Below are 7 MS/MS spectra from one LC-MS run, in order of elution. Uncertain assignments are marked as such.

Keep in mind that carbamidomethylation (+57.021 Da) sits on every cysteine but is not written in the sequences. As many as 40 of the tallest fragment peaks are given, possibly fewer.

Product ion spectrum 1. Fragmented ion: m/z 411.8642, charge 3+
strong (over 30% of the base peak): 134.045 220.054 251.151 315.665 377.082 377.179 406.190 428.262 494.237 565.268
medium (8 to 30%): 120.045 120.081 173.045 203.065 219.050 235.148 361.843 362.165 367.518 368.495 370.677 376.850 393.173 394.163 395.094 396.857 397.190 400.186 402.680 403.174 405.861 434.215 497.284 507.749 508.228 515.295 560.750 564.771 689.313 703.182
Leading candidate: LHQDVHHFNS
Posterior probability: 99%
Molecular formula: C54H76N18O16; Monoisotopic mass: 1232.5687 Da; Source protein: N-sulphoglucosamine sulphohydrolase (SGSH, P51688); Taxon: Homo sapiens
Peaks accounted for:
- immonium F, 120.08
- y2-NH3, 203.07
- b2, 251.15
- y6-NH3++, 362.17
- y6++, 370.68
- prec-H2O+++, 405.86
- prec-NH3+++, 406.19
- b7++, 434.22
- b4, 494.24
- b8++, 507.75
- y9++, 560.75
- b9++, 564.77

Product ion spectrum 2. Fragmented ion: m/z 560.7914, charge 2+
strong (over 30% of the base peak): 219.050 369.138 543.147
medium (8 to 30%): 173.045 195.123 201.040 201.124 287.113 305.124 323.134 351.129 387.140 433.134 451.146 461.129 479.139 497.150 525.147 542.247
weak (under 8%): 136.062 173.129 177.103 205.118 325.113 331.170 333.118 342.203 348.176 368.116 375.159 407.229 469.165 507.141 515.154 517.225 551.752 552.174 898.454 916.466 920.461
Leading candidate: LSEEDKLTVS
Posterior probability: 60%
Alternatives: anything else (confidence 40%)
Peaks accounted for:
- a2, 173.13
- b2, 201.12
- y2, 205.12
- b8-H2O, 898.45
- b8, 916.47
- y8, 920.46

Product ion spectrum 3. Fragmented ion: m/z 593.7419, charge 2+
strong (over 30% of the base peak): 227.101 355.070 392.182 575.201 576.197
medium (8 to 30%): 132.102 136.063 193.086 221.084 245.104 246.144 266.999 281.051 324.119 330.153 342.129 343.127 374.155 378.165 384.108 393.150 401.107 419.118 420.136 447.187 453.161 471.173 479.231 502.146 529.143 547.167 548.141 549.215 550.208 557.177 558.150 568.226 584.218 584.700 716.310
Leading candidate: EDPEPEDENL
Posterior probability: 90%
Molecular formula: C48H71N11O24; Monoisotopic mass: 1185.4673 Da; Source protein: NADH dehydrogenase [ubiquinone] 1 beta subcomplex subunit 11, mitochondrial (NDUFB11, Q9NX14); Taxon: Homo sapiens
Peaks accounted for:
- y1, 132.10
- y2, 246.14
- b3-H2O, 324.12
- b3, 342.13
- b4-H2O, 453.16
- b4, 471.17
- b5, 568.23
- y6, 716.31

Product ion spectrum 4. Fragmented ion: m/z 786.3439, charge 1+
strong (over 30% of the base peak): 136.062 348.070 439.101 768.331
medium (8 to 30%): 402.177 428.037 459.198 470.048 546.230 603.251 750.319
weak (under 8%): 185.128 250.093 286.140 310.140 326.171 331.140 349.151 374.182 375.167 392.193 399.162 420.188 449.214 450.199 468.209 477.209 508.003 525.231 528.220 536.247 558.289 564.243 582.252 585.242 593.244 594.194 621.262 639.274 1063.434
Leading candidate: FGGGTGSGF
Posterior probability: 99%
Molecular formula: C35H47N9O12; Monoisotopic mass: 785.3344 Da
Peaks accounted for:
- y3, 310.14
- y4-H2O, 349.15
- a5, 392.19
- b5-H2O, 402.18
- b5, 420.19
- a6, 449.21
- y5-H2O, 450.20
- b6-H2O, 459.20
- y5, 468.21
- b6, 477.21
- y6, 525.23
- a7, 536.25
- b7-H2O, 546.23
- b7, 564.24
- y7, 582.25
- b8-H2O, 603.25
- b8, 621.26
- y8, 639.27
- prec-H2O, 768.33

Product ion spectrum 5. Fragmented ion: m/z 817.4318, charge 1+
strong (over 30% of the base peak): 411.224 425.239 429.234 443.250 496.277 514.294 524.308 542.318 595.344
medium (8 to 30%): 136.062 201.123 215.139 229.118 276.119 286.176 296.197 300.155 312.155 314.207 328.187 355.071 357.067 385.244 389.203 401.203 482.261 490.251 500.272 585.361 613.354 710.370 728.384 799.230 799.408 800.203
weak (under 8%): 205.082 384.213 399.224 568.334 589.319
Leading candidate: VEVTIADA
Posterior probability: 99%
Molecular formula: C35H60N8O14; Monoisotopic mass: 816.4229 Da; Source protein: Small ribosomal subunit protein uS10 (RPS20, P60866); Taxon: Homo sapiens
Peaks accounted for:
- a2, 201.12
- y2, 205.08
- internal TI, 215.14
- b2, 229.12
- y3, 276.12
- internal TIA, 286.18
- internal VTI-H2O, 296.20
- internal IAD, 300.16
- internal VTI, 314.21
- b3, 328.19
- internal VTIA, 385.24
- y4, 389.20
- internal TIAD, 401.20
- b4-H2O, 411.22
- b4, 429.23
- internal EVTI, 443.25
- y5, 490.25
- b5-H2O, 524.31
- b5, 542.32
- a6, 585.36
- y6, 589.32
- b6-H2O, 595.34
- b6, 613.35
- b7-H2O, 710.37
- b7, 728.38

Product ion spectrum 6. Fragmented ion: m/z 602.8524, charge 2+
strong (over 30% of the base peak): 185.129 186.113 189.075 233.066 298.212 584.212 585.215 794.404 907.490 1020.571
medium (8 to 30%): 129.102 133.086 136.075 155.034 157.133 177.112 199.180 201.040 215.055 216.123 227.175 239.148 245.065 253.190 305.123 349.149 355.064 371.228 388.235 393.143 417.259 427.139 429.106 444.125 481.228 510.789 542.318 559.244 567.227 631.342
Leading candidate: LALIYNEALKG
Posterior probability: 90%
Molecular formula: C56H93N13O16; Monoisotopic mass: 1203.6863 Da; Source protein: Protein S100-A6 (S100A6, P06703); Taxon: Homo sapiens
Peaks accounted for:
- immonium Y, 136.08
- a2, 157.13
- b2, 185.13
- b3, 298.21
- y4-NH3, 371.23
- y9++, 510.79
- y6, 631.34
- y7, 794.40
- y8, 907.49
- y9, 1020.57

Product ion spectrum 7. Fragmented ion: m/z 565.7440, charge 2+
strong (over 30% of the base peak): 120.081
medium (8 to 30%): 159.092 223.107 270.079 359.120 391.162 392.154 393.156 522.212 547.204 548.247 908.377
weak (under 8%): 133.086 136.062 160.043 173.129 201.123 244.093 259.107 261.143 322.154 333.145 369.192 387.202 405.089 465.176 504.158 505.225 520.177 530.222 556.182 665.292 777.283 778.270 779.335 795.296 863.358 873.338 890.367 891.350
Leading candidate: ISWYDNEFG
Posterior probability: 99%
Molecular formula: C53H67N11O17; Monoisotopic mass: 1129.4716 Da; Source protein: Glyceraldehyde-3-phosphate dehydrogenase (GAPDH, P04406); Taxon: Homo sapiens
Peaks accounted for:
- immonium F, 120.08
- immonium W, 159.09
- a2, 173.13
- b2, 201.12
- y2, 223.11
- internal NE, 244.09
- internal DNE, 359.12
- b3-H2O, 369.19
- b3, 387.20
- internal NEF, 391.16
- internal WYD, 465.18
- b5, 665.29
- b6, 779.34
- b7-H2O, 890.37
- b7-NH3, 891.35
- b7, 908.38

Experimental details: The sample is from Homo sapiens. Sample details: strain: A375; material: melanoma cells; extract: MHC class I immunopeptides (mild acid elution); method: Orbitrap Astral, data dependent acquisition. Protease treatment was omitted before the peptides were measured. The experiment used HCD for fragmentation.